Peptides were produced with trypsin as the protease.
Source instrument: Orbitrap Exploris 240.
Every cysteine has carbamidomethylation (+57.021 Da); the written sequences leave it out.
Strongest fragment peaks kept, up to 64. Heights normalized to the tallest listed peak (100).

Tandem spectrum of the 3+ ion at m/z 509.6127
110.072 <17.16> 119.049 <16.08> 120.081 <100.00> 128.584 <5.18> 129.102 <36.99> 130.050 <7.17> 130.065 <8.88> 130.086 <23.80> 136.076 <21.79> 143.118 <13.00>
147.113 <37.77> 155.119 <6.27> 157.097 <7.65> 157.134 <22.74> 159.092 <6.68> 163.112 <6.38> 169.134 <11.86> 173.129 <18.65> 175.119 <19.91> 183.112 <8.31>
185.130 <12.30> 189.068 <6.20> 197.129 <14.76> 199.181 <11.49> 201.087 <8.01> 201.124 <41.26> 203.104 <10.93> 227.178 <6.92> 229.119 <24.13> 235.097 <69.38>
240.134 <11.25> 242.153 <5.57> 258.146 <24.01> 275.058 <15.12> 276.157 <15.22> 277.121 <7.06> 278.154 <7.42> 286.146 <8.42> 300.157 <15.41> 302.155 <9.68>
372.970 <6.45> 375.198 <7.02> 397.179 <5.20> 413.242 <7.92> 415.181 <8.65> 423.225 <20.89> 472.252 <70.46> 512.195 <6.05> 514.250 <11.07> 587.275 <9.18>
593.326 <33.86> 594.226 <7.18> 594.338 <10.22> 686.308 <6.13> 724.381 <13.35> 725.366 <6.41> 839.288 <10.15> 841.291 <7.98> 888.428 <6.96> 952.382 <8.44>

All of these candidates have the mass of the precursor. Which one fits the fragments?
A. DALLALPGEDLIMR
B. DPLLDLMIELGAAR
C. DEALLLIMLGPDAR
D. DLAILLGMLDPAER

D, sequence DLAILLGMLDPAER. b and y ions with a match: 3 for A, 1 for B, 1 for C and 8 for D.

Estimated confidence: 99%
Labelled peaks: y1 175.119 | a2 201.124 | b2 229.119 | b3 300.157 | int(LGM) 302.155 | y3 375.198 | b4 413.242 | y4 472.252 | y5 587.275 | y8 888.428